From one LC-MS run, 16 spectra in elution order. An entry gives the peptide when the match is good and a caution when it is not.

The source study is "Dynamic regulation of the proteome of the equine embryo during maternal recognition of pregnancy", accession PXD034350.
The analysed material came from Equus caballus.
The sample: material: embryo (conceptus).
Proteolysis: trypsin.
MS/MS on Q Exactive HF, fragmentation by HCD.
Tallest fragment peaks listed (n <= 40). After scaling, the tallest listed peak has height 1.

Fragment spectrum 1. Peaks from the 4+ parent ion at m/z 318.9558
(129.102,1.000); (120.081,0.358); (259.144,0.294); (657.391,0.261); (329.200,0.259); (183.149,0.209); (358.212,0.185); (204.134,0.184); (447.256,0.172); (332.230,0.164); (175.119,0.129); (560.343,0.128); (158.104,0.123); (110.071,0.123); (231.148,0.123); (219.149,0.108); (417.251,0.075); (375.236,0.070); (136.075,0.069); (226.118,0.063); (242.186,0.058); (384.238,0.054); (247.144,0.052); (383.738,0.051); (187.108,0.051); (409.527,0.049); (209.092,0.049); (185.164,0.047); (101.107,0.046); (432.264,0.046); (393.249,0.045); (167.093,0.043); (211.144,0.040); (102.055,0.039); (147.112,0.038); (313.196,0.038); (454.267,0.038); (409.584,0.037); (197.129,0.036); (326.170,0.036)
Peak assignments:
  204.134 y1 +K(cam)
  332.230 y2 +K
  447.256 y3 +D
  560.343 y4 +I
  657.391 y5 +P
  329.200 y5(2+)
  393.249 y6(2+) +K
  375.236 b3 +KFV
  187.108 y1-NH3
  158.104 y2-NH3(2+)
  384.238 y6-H2O(2+)
  259.144 b2-NH3
  358.212 b3-NH3
  101.107 a1
  183.149 int. PI-CO
  211.144 int. PI
  219.149 int. FV-CO
  242.186 int. IK
  247.144 int. FV
  326.170 int. PID
  454.267 int. KPID
  120.081 imm(F)
Putative peptide: KFVIKPIDKK(cam) [fair, 65%]; alternatively KFVIKPIDK(cam)K [speculative, 5%]
The site of the modification is ambiguous.

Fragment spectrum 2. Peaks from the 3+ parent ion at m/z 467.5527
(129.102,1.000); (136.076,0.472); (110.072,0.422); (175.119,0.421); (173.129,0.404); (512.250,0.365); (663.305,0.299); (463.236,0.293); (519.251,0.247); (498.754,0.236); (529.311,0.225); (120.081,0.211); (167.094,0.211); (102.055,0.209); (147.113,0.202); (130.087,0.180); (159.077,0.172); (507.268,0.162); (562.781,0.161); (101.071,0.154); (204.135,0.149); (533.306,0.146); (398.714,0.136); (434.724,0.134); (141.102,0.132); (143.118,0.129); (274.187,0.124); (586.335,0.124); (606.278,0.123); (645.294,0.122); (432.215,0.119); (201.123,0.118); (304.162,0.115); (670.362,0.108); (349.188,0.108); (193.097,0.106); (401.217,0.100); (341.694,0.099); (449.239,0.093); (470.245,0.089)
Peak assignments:
  175.119 y1 +R
  304.162 y2 +E
  432.215 y3 +Q
  519.251 y4 +S
  606.278 y5 +S
  663.305 y6 +G
  349.188 b2 +(cam)-YK
  512.250 b3 +Y
  645.294 y6-H2O
  193.097 a1
  101.071 imm(Q)
  102.055 imm(E)
  136.076 imm(Y)
Putative peptide: (cam)-YKYPEGSSQER [fair, 70%]; alternatively YK(cam)YPEGSSQER [speculative, 5%]
The site of the modification is ambiguous.

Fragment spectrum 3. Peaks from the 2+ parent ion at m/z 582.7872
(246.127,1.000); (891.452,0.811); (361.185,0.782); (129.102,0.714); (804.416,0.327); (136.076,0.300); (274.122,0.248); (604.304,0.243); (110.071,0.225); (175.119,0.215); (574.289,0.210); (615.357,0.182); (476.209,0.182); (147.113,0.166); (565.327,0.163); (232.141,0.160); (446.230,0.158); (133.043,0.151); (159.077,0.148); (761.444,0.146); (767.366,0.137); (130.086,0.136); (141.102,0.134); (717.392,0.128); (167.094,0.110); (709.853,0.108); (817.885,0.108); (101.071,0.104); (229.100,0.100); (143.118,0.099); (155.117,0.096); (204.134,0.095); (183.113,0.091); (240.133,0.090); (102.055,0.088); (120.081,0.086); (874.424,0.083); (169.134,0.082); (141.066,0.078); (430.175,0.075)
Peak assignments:
  175.119 y1 +R
  361.185 y2 +E(cam)
  476.209 y3 +D
  604.304 y4 +K
  717.392 y5 +L
  804.416 y6 +S
  891.452 y7 +S
  446.230 y7(2+)
  274.122 b2 +C(cam)L
  874.424 y7-NH3
  430.175 b4-H2O
  133.043 a1
  246.127 a2
Putative peptide: C(cam)LSSLKDE(cam)R [fair, 70%]

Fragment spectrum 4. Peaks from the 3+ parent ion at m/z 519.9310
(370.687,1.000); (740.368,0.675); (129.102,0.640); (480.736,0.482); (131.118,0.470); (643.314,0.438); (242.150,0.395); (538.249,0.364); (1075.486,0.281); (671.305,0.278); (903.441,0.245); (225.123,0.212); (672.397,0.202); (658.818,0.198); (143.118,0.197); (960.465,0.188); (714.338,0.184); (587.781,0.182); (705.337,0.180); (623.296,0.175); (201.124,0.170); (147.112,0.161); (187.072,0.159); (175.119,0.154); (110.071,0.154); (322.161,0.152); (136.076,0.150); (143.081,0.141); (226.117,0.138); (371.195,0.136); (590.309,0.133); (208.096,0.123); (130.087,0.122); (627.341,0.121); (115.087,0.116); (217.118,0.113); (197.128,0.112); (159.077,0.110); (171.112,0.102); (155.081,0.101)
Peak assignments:
  590.309 y4
  705.337 y5 +D
  903.441 y7 +PT
  960.465 y8 +G
  480.736 y8(2+)
  1075.486 y9 +D
  538.249 y9(2+)
  587.781 y10(2+) +V
  623.296 y11(2+) +A
  658.818 y12(2+) +A
  242.150 b2 +LQ
  187.072 y1-H2O
  714.338 y13-NH3(2+)
  225.123 b2-NH3
Putative peptide: LQAAVDGPTDKKEE(cam) [tentative, 55%]; alternatively LQAAVDGPTDKKE(cam)E [speculative, 10%]
The site of the modification is ambiguous.

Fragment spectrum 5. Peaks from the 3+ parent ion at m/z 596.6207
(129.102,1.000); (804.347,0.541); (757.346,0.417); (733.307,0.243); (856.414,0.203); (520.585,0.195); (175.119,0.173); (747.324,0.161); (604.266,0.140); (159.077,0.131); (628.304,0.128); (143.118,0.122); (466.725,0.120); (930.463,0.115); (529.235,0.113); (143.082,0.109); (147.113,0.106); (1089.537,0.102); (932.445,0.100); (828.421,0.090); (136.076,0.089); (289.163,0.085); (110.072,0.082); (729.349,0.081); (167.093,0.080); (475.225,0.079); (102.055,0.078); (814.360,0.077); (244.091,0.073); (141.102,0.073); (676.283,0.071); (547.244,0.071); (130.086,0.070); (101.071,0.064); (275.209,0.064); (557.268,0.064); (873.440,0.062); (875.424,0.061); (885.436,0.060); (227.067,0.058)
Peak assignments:
  175.119 y1 +R
  289.163 y2 +N
  475.225 y3 +E(cam)
  604.266 y4 +E
  733.307 y5 +E
  804.347 y6 +A
  932.445 y7 +K
  466.725 y7(2+)
  520.585 y13(3+)
  557.268 b5
  628.304 b6 +A
  757.346 b7 +E
  856.414 b8 +V
  729.349 a7
  828.421 a8
  102.055 imm(E)
Putative peptide: LDGRDAEVKAEEE(cam)NR [fair, 65%]; alternatively LDGRDAEVKAE(cam)EENR [speculative, 5%]
The site of the modification is ambiguous.

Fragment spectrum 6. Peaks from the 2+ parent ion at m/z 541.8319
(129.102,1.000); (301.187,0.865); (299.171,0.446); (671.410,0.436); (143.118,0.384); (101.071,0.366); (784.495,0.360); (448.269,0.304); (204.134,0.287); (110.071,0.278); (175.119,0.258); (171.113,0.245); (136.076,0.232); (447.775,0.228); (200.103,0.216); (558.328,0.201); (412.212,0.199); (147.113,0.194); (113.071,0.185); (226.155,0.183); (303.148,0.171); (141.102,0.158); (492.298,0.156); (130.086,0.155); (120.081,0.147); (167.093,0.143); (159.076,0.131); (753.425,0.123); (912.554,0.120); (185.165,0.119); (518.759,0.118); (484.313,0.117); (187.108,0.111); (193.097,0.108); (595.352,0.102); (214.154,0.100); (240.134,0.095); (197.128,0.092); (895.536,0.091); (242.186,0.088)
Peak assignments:
  147.113 y1 +K
  558.328 y4 +KE(cam)P
  671.410 y5 +L
  784.495 y6 +I
  912.554 y7 +Q
  492.298 y8(2+) +A
  171.113 b2 +VA
  299.171 b3 +Q
  129.102 y1-H2O
  130.086 y1-NH3
  226.155 y2-H2O
  447.775 y7-H2O(2+)
  448.269 y7-NH3(2+)
  143.118 a2
  101.071 imm(Q)
Putative peptide: VAQILKE(cam)PK [tentative, 50%]; alternatively VAQILK(cam)EPK [speculative, 5%]
The site of the modification is ambiguous.

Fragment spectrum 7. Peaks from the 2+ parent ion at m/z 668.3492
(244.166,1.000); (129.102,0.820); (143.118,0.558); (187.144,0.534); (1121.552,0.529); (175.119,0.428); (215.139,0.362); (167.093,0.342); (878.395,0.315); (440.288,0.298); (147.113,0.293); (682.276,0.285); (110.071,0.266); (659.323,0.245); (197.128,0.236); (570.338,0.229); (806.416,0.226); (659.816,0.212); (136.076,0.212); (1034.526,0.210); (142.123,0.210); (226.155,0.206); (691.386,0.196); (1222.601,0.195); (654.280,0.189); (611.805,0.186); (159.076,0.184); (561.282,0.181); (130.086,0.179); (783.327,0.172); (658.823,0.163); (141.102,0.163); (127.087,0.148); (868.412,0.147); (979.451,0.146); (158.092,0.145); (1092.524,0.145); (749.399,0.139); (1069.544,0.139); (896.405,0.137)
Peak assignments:
  147.113 y1 +K
  244.166 y2 +P
  440.288 y4 +PV
  691.386 y6 +GH(cam)
  806.416 y7 +D
  1034.526 y9 +DL
  1121.552 y10 +S
  561.282 y10(2+)
  1222.601 y11 +T
  611.805 y11(2+)
  215.139 b2 +IT
  896.405 b8
  1092.524 b10 +PV
  129.102 y1-H2O
  130.086 y1-NH3
  226.155 y2-H2O
  197.128 b2-H2O
  878.395 b8-H2O
  187.144 a2
  868.412 a8
  110.071 imm(H)
Putative peptide: ITSDLDGH(cam)PVPK [fair, 70%]

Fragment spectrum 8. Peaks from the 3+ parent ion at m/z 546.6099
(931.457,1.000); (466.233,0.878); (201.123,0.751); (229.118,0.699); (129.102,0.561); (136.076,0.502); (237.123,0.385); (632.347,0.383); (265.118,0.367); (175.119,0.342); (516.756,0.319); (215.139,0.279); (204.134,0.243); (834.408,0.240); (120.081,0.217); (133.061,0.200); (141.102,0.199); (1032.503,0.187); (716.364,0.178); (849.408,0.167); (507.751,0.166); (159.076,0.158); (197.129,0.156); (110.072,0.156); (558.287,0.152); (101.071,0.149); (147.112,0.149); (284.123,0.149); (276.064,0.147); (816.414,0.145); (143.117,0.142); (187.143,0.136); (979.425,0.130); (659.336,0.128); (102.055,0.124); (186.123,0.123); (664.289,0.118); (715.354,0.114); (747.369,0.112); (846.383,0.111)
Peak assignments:
  175.119 y1 +R
  632.347 y5
  747.369 y6 +D
  834.408 y7 +S
  931.457 y8 +P
  466.233 y8(2+)
  1032.503 y9 +T
  516.756 y9(2+)
  229.118 b2 +VE
  507.751 y9-H2O(2+)
  201.123 a2
  187.143 int. IT-CO
  197.129 int. IT-H2O
  215.139 int. IT
  237.123 int. TY-CO
  265.118 int. TY
  101.071 imm(Q)
  102.055 imm(E)
  136.076 imm(Y)
Putative peptide: VEITYTPSDGSQK(cam)R [fair, 70%]

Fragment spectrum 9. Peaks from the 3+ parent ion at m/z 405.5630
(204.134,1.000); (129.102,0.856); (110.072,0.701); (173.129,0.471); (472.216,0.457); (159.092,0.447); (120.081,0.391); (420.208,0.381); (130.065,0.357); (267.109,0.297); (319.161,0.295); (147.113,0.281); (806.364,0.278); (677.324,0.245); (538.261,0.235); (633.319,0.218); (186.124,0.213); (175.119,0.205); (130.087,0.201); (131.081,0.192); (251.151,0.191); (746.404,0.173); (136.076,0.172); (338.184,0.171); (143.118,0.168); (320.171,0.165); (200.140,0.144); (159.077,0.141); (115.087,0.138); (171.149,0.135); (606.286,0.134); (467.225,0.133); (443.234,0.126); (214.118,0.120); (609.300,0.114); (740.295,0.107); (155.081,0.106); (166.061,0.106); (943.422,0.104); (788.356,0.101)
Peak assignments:
  147.113 y1 +K
  633.319 y5
  746.404 y6 +L
  129.102 y1-H2O
  130.087 y1-NH3
  338.184 b4-H2O
  115.087 a2
Putative peptide: AAVNLLGD(cam)EKK [speculative, 15%]; alternatively AAVNLLGDE(cam)KK [speculative, 15%]; alternatively AAVNLLGDEK(cam)K [speculative, 5%]
The site of the modification is ambiguous.

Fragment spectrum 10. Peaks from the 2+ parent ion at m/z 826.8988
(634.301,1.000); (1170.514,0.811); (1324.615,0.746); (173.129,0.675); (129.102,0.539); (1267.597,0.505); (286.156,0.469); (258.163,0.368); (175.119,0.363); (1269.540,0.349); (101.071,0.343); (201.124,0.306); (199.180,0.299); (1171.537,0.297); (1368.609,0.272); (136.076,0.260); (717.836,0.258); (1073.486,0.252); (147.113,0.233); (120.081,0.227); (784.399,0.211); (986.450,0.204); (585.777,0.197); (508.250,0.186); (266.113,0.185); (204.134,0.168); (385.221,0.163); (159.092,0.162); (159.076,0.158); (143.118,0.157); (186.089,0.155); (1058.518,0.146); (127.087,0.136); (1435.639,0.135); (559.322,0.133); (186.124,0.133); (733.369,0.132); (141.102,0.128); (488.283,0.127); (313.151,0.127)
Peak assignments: -
Putative peptide: none found

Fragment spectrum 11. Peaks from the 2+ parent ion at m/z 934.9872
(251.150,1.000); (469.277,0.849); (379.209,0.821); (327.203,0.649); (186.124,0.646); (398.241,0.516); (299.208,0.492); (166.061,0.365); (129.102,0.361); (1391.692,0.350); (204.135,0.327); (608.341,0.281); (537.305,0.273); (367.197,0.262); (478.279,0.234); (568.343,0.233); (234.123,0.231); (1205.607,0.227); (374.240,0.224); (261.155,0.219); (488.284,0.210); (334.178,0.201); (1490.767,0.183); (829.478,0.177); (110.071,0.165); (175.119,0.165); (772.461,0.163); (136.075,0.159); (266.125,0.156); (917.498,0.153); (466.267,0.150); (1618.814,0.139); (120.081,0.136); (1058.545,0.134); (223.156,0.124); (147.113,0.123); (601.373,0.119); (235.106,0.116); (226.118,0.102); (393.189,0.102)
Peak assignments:
  147.113 y1 +K
  772.461 y7
  1058.545 y9 +D(cam)N
  1205.607 y10 +F
  1391.692 y11 +W
  1490.767 y12 +V
  1618.814 y13 +Q
  251.150 b2 +IH
  379.209 b3 +Q
  478.279 b4 +V
  129.102 y1-H2O
  223.156 a2
  110.071 imm(H)
  120.081 imm(F)
Putative peptide: IHQVWFD(cam)NPQSISLK [tentative, 55%]

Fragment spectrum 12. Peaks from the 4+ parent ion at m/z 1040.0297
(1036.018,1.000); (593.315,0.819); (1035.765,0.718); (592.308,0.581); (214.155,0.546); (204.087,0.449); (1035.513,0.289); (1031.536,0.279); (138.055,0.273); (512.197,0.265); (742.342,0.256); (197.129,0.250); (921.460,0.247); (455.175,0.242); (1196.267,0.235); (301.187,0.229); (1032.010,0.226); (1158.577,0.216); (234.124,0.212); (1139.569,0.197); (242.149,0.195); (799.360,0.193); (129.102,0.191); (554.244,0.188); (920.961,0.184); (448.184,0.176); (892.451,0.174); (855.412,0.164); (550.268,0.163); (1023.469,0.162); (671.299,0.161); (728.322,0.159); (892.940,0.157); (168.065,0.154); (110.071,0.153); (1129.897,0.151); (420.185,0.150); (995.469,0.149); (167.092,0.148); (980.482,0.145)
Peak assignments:
  671.299 y5
  742.342 y6 +A
  855.412 y7 +I
  892.451 y15(2+)
  1158.577 y30(3+)
  1196.267 y31(3+) +L
  242.149 b2 +QI
  980.482 y16-H2O(2+)
  455.175 b4-NH3
  554.244 b5-NH3
  214.155 a2
  1035.513 precursor-H2O(4+)
  1035.765 precursor-NH3(4+)
  110.071 imm(H)
  1036.018 precursor-NH3(4+) M+1
Putative peptide: QIDDVLSVASVRPAVLQVEC(cam)H(cam)PYLAQNELIAHC(cam)QAR [speculative, 10%]; alternatively QIDDVLSVASVRPAVLQVEC(cam)HPYLAQNE(cam)LIAHC(cam)QAR [speculative, 10%]; alternatively QIDDVLSVASVRPAVLQVE(cam)C(cam)HPYLAQNELIAHC(cam)QAR [speculative, 5%]
The site of the modification is ambiguous.

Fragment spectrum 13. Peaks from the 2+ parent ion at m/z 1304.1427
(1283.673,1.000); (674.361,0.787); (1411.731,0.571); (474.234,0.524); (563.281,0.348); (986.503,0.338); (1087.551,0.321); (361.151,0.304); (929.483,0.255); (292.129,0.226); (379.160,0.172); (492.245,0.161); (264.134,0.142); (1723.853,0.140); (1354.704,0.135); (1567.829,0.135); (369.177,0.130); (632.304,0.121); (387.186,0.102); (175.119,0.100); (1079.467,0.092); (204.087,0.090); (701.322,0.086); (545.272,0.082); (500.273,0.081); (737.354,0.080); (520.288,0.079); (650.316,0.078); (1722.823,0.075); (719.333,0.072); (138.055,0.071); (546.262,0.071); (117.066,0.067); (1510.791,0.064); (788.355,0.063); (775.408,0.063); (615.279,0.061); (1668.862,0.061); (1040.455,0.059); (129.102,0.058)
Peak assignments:
  175.119 y1 +R
  520.288 y4 +PFT
  674.361 y6 +PG
  775.408 y7 +T
  929.483 y9 +PG
  986.503 y10 +G
  1087.551 y11 +T
  1283.673 y13 +PV
  1354.704 y14 +A
  1411.731 y15 +G
  1510.791 y16 +V
  1567.829 y17 +G
  1668.862 y18 +T
  292.129 b2 +(cam)-SF
  379.160 b3 +S
  492.245 b4 +L
  563.281 b5 +A
  650.316 b6 +S
  1040.455 b10
  361.151 b3-H2O
  474.234 b4-H2O
  545.272 b5-H2O
  632.304 b6-H2O
  719.333 b7-H2O
  1079.467 b11-H2O
  117.066 a1
  264.134 a2
Putative peptide: (cam)-SFSLASSSDTGVGAPVTGPGTPGPFTR [fair, 75%]

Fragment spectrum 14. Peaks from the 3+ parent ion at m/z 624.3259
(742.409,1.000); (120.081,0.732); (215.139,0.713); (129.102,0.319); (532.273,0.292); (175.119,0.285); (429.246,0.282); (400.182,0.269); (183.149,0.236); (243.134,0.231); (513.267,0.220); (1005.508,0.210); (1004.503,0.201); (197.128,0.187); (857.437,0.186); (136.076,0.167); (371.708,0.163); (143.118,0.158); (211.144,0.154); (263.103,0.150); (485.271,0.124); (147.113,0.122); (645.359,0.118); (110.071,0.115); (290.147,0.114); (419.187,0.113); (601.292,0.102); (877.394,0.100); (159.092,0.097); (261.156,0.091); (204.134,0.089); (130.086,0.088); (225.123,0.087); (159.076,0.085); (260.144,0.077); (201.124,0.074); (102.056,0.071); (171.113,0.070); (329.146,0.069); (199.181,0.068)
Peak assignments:
  147.113 y1 +K
  261.156 y2 +N
  429.246 y4 +PA
  601.292 y6 +GD
  329.146 b3 +(cam)-VGD
  400.182 b4 +A
  513.267 b5 +I
  130.086 y1-NH3
  129.102 a1
  485.271 a5
  102.056 imm(E)
  120.081 imm(F)
Putative peptide: (cam)-VGDAIPSVVVFEGDPANK [speculative, 30%]; alternatively VGD(cam)AIPSVVVFEGDPANK [speculative, 5%]
The site of the modification is ambiguous.

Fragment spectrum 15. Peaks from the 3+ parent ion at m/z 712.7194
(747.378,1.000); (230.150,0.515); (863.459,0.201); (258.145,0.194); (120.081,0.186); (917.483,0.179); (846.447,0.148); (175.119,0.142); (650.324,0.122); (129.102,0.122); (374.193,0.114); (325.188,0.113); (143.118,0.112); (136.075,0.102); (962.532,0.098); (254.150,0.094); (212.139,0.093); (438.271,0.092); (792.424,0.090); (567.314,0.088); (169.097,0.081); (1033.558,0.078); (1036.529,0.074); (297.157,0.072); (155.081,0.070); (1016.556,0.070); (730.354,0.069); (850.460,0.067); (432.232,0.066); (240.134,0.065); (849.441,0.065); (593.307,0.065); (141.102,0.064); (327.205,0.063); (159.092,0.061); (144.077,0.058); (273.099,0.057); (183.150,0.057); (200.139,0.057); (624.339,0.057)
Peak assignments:
  175.119 y1 +R
  593.307 y5
  297.157 y5(2+)
  650.324 y6 +G
  747.378 y7 +P
  374.193 y7(2+)
  846.447 y8 +V
  917.483 y9 +A
  1016.556 y10 +V
  258.145 b2 +(cam)-SL
  730.354 y7-NH3
  240.134 b2-H2O
  863.459 b9-H2O
  230.150 a2
  327.205 a3
  141.102 int. PA-CO
  155.081 int. PG
  169.097 int. PA
  254.150 int. PGV
  325.188 int. PGVA
  438.271 int. PGVAI
  567.314 int. PGVAIE
  136.075 imm(Y)
Putative peptide: (cam)-SLPGVAIEGPAAVAVPGPAYSR [speculative, 35%]

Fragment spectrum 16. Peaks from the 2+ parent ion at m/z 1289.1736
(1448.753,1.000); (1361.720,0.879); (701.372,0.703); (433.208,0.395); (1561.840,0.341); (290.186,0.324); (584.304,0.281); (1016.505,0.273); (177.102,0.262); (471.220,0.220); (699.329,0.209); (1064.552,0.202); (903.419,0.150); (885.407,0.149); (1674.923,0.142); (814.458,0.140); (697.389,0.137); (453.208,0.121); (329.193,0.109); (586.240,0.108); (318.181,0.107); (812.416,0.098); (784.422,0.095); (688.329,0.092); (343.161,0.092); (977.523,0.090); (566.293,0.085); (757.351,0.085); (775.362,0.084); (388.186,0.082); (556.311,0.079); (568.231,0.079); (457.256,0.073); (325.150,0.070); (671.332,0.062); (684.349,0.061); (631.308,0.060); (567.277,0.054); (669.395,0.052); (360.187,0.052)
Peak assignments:
  329.193 y3 +GPR
  457.256 y5 +GA
  701.372 y7 +PF
  814.458 y8 +L
  977.523 y9 +Y
  1064.552 y10 +S
  1361.720 y13 +PSL
  1448.753 y14 +S
  1561.840 y15 +I
  1674.923 y16 +L
  318.181 b2 +(cam)-FL
  433.208 b3 +D
  631.308 b5 +PT
  688.329 b6 +G
  775.362 b7 +S
  903.419 b8 +Q
  1016.505 b9 +L
  684.349 y7-NH3
  757.351 b7-H2O
  885.407 b8-H2O
  177.102 a1
  290.186 a2
  343.161 int. PTGS
  471.220 int. PTGSQ
  584.304 int. PTGSQL
Putative peptide: (cam)-FLDPTGSQLISPSLSYLPFGAGPR [fair, 75%]